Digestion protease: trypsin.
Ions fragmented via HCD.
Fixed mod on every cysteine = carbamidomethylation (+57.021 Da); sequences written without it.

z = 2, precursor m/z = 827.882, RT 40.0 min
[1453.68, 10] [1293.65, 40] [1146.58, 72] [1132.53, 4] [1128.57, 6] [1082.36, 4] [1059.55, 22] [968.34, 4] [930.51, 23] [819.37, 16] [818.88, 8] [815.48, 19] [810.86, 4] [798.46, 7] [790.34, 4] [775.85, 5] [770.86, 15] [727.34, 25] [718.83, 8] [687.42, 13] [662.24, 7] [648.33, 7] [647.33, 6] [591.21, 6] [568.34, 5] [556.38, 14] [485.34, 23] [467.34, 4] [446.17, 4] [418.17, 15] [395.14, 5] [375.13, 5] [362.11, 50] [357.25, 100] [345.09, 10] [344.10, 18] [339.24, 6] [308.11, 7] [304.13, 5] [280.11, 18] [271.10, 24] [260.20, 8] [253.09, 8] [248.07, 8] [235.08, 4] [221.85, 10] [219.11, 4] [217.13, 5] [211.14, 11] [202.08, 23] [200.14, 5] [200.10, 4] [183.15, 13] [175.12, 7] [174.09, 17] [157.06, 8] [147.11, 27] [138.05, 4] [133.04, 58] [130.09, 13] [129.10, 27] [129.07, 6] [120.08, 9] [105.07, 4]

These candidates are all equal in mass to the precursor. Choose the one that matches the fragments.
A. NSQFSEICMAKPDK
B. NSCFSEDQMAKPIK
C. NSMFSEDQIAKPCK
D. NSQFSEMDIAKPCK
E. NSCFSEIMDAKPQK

B - NSCFSEDQMAKPIK. Looking at matched b and y ions, we get 5 for A, 18 for B, 5 for C, 5 for D and 11 for E.

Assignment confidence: high
Ion assignments: y3 at 357.25, y10 at 1146.58, imm C(cam) at 133.04, b3 at 362.11, y11 at 1293.65, y1 at 147.11, y1-H2O at 129.10, y12^2+ at 727.34, y8 at 930.51, b2 at 202.08, y4 at 485.34, y9 at 1059.55, y7 at 815.48, b3-H2O at 344.10, int. CF-CO at 280.11, a2 at 174.09, prec-NH3^2+ at 819.37, y13^2+ at 770.86, y5 at 556.38, int. PI-CO at 183.15, y1-NH3 at 130.09, y6 at 687.42, int. PI at 211.14, y12 at 1453.68, b3-NH3 at 345.09, imm F at 120.08, prec-H2O^2+ at 818.88, y12-NH3^2+ at 718.83, int. SC at 248.07, y2 at 260.20, y7-NH3 at 798.46, int. CF at 308.11, y11^2+ at 647.33, y3-H2O at 339.24, y10-H2O at 1128.57, int. SCF at 395.14, int. AK at 200.14, int. DQM at 375.13, int. DQMA at 446.17, y4-H2O at 467.34, b9-NH3 at 1082.36, b8 at 968.34